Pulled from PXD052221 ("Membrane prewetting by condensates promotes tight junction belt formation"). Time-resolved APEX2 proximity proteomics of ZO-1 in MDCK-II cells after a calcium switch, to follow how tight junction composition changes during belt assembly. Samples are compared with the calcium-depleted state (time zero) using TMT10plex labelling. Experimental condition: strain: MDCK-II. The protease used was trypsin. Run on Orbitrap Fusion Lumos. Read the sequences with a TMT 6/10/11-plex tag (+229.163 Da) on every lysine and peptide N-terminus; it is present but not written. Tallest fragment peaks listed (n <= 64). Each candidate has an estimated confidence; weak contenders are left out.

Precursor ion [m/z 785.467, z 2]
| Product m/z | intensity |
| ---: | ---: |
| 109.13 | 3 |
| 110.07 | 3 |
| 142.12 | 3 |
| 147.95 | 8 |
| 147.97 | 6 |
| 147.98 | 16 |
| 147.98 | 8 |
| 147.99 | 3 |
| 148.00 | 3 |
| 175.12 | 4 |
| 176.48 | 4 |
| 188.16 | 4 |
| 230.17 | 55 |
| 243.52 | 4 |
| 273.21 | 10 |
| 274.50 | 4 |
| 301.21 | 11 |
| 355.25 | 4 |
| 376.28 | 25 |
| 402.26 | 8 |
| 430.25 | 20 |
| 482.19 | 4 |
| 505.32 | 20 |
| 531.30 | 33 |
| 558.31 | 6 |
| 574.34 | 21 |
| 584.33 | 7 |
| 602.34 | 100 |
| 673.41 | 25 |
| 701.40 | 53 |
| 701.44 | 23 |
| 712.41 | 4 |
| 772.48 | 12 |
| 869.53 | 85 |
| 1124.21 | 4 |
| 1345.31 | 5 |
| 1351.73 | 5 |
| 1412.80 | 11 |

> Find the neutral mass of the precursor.
The value is 1568.919 Da, the product of (m/z − 1.00728) and 2.

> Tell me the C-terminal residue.
Lysine, K.

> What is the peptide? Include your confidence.
AETAVPAPVEK, 0.99

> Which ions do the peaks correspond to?
intact tag = 230.17 | a1 = 273.21 | b1 = 301.21 | y1 = 376.28 | a2 = 402.26 | b2 = 430.25 | y2 = 505.32 | b3 = 531.30 | a4 = 574.34 | b4-H2O = 584.33 | b4 = 602.34 | a5 = 673.41 | b5 = 701.40 | y4 = 701.44 | y5 = 772.48 | y6 = 869.53

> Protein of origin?
H1.5 linker histone, cluster member (H1-5, A0A8C0P557), residues 7 to 17.

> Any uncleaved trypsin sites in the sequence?
It has none.

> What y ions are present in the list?
y1, y2, y4, y5 and y6.